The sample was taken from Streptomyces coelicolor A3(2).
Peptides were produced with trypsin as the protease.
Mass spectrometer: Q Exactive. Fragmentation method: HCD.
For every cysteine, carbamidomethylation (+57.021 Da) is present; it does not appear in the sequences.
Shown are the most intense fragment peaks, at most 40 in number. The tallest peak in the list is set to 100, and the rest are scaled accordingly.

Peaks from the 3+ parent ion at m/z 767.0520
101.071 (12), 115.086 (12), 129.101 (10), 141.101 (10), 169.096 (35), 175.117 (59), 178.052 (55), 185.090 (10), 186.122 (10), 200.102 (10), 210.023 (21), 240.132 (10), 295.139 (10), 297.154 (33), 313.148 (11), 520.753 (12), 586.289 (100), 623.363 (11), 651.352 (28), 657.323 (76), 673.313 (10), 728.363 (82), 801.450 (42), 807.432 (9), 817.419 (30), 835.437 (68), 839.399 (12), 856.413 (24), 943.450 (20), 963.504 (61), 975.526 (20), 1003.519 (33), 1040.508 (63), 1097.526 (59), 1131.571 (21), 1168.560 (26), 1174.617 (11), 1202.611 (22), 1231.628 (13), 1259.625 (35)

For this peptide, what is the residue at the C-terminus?
Arginine (R)

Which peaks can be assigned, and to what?
101.071  imm. Q
115.086  a2
141.101  internal AP-CO
169.096  internal AP
175.117  y1
185.090  internal PS
200.102  internal AQ
240.132  b3
295.139  internal PSQ-H2O
297.154  internal PAQ
313.148  internal PSQ
520.753  y11++
586.289  y6
651.352  b7
657.323  y7
728.363  y8
817.419  b9-H2O
835.437  b9
839.399  y9-NH3
856.413  y9
943.450  y10
975.526  a11
1003.519  b11
1040.508  y11
1097.526  y12
1131.571  b12
1168.560  y13
1174.617  a13
1202.611  b13
1259.625  b14

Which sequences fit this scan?
AAPRPSAPSPAQAGPSQAAPAAGDR
ID confidence: very high, 99%
Next best: nothing close

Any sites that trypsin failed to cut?
No missed cleavages.

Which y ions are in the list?
y1, y6, y7, y8, y9, y10, y11, y12 and y13.

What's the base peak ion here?
The peak at m/z 586.289 is assigned to y6, which represents the last 6 residues (PAAGDR), charge 1+.

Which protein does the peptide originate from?
Translation initiation factor IF-2 (infB, Q8CJQ8), residues 69 to 93.